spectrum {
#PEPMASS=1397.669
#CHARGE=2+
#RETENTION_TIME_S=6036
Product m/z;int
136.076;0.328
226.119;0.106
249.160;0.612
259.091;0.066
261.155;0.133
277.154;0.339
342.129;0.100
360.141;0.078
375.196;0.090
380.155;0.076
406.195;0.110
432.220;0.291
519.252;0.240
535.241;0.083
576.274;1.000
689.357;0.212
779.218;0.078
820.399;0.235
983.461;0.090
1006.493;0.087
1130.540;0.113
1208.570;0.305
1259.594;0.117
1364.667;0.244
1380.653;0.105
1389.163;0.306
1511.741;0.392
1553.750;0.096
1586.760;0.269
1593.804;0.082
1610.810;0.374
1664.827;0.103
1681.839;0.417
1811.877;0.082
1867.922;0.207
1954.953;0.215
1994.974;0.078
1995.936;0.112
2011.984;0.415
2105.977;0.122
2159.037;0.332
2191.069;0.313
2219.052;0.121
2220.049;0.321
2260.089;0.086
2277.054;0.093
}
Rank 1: YIEETFGSWAVFRPQYMIGSGNNK (99%)
Elemental formula: C128H184N32O37S | Theoretical neutral mass: 2793.3221 Da | Cleavages seen: 20 of 23 | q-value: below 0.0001 | Order taken from the database: Y1-I2, P14-Q15, N23-K24
Fragment ions:
m/z 136.08: Imm-Y
m/z 226.12: int. PQ
m/z 249.16: a2
m/z 259.09: int. EE
m/z 261.16: y2
m/z 277.15: b2
m/z 342.13: int. EET-18
m/z 360.14: int. EET
m/z 375.20: y3
m/z 406.20: b3
m/z 432.22: y4
m/z 519.25: y5
m/z 535.24: b4
m/z 576.27: y6
m/z 689.36: y7
m/z 820.40: y8
m/z 983.46: y9
m/z 1006.49: y18(2+)
m/z 1130.54: y20(2+)
m/z 1208.57: y11
m/z 1259.59: y22(2+)
m/z 1364.67: y12
m/z 1389.16: parent-17(2+)
m/z 1511.74: y13
m/z 1586.76: b13
m/z 1610.81: y14
m/z 1664.83: y15-17
m/z 1681.84: y15
m/z 1811.88: b15
m/z 1867.92: y16
m/z 1954.95: y17
m/z 2011.98: y18
m/z 2105.98: b17
m/z 2159.04: y19
m/z 2191.07: a18
m/z 2219.05: b18
m/z 2260.09: y20

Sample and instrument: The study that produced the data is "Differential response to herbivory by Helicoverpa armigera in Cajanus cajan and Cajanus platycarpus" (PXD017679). Organism: Cajanus cajan. Sample details: material: leaf. The proteins were cleaved with trypsin. Instrument for these spectra: Q Exactive HF.